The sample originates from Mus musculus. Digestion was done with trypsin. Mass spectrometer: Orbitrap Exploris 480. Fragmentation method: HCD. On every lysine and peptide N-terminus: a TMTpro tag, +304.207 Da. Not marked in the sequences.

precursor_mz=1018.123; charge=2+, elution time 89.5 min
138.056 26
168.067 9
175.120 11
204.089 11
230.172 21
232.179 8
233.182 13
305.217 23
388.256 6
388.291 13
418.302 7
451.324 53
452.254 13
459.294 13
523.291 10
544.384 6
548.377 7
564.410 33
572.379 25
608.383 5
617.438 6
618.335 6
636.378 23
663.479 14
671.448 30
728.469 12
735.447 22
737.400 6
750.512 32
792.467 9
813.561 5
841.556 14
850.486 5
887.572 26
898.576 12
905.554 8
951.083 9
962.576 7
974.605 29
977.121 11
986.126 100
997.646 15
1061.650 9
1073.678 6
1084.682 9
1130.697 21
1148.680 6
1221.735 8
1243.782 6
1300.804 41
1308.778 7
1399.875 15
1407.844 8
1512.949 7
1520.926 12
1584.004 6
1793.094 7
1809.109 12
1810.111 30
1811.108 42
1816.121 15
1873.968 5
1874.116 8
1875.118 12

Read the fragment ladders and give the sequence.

Since the precursor at m/z 1018.123 has charge 2+, its neutral mass is 2034.231 Da.

Here is the y series, read from the C-terminus and starting from water plus a proton (19.018):
y1 451.324: +432.306 = K(+304.21)
y2 564.410: +113.086 = L/I
y3 663.479: +99.069 = V
y4 750.512: +87.033 = S
y5 887.572: +137.060 = H
y6 974.605: +87.033 = S
y7 1073.678: +99.073 = V
y8 1130.697: +57.019 = G
y9 1243.782: +113.085 = L/I
y10 1300.804: +57.022 = G
y11 1399.875: +99.071 = V
y12 1512.949: +113.074 = L/I
y13 1584.004: +71.055 = A
Final y -> MH+: 451.23 = M(+15.99) with the terminal +304.21

b ions in order from the N-terminus, measured from a proton (1.007):
b1 452.254: +451.247 = M(+15.99) with the terminal +304.21
b2 523.291: +71.037 = A
b3 636.378: +113.087 = L/I
b4 735.447: +99.069 = V
b5 792.467: +57.020 = G
b6 905.554: +113.087 = L/I
b7 962.576: +57.022 = G
b8 1061.650: +99.074 = V
b9 1148.680: +87.030 = S

It matches M(+15.99)ALVGLGVSHSVLK, which is 2034.216 Da by calculation. The ladders do not distinguish L from I.

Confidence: confident, 99%
Fragment assignments: 305.217: intact tag, 451.324: y1, 452.254: b1, 459.294: b2-CH4SO, 523.291: b2, 564.410: y2, 572.379: b3-CH4SO, 608.383: a3, 636.378: b3, 663.479: y3, 671.448: b4-CH4SO, 728.469: b5-CH4SO, 735.447: b4, 750.512: y4, 792.467: b5, 841.556: b6-CH4SO, 887.572: y5, 898.576: b7-CH4SO, 905.554: b6, 962.576: b7, 974.605: y6, 986.126: p-CH4SO²⁺, 997.646: b8-CH4SO, 1061.650: b8, 1073.678: y7, 1084.682: b9-CH4SO, 1130.697: y8, 1148.680: b9, 1221.735: b10-CH4SO, 1243.782: y9, 1300.804: y10, 1308.778: b11-CH4SO, 1399.875: y11, 1407.844: b12-CH4SO, 1512.949: y12, 1520.926: b13-CH4SO, 1584.004: y13